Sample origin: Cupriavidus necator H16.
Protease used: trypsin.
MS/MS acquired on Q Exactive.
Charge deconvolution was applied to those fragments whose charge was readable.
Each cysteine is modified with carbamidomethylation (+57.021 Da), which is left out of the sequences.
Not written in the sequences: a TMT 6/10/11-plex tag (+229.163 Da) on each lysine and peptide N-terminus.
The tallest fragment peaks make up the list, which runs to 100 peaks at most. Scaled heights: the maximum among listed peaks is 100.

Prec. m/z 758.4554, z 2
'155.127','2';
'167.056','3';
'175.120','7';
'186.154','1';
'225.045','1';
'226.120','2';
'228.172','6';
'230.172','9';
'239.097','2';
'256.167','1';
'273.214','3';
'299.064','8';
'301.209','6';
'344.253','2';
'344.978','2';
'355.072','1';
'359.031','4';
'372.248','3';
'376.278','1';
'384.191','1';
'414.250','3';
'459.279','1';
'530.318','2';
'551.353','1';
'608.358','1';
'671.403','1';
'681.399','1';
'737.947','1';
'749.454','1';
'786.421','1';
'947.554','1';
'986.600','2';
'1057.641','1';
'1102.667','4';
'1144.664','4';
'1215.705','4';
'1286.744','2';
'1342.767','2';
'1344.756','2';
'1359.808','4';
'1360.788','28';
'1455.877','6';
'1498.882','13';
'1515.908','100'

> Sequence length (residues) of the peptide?
Residues: 12.

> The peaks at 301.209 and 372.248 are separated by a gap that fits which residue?
Here the gap is 71.039, a match for alanine (A) with its residue mass of 71.037.

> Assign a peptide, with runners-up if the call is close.
AASAGTGKPAAR, high, 99%

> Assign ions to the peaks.
175.12: y1
230.17: intact tag
273.21: a1
301.21: b1
344.25: a2
372.25: b2
414.25: y4
459.28: b3
530.32: b4
608.36: y11^2
671.40: b11^2
749.45: precursor-H2O^2
986.60: y8
1057.64: y9
1102.67: b8
1144.66: y10
1215.71: y11
1515.91: precursor

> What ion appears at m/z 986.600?
m/z 986.600 is assigned as y8, that is, the last 8 residues (GTGKPAAR), charge 1+.

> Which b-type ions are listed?
b1, b2, b3, b4, b8 and b11.

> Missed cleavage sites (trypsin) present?
Missed sites: 0.

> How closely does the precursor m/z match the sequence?
The computed m/z is 758.4540; the error is therefore +1.8 ppm.